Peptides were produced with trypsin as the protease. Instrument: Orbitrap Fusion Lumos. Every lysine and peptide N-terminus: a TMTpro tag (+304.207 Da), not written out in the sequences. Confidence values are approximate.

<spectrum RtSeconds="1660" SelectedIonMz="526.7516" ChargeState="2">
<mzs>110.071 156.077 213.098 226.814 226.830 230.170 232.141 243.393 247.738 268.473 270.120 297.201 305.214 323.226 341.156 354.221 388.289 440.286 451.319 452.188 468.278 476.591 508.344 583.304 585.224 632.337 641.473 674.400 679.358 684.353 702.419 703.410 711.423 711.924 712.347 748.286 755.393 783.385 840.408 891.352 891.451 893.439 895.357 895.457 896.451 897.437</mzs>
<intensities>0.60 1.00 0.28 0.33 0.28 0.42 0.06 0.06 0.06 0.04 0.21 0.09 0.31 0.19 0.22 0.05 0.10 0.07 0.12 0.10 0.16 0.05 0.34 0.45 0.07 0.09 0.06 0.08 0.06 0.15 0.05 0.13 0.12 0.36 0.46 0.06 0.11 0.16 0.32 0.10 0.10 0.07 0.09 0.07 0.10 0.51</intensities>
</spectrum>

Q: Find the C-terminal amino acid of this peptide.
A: Histidine, H.

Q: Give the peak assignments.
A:
110.071	H immonium
156.077	y1
213.098	y2
270.120	y3
305.214	intact tag
341.156	y4
440.286	a1
452.188	y5-H2O
468.278	b1
583.304	b2
585.224	y6
684.353	a3
712.347	b3
755.393	a4
783.385	b4
840.408	b5

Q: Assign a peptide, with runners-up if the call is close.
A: YDEAGGH (0.99)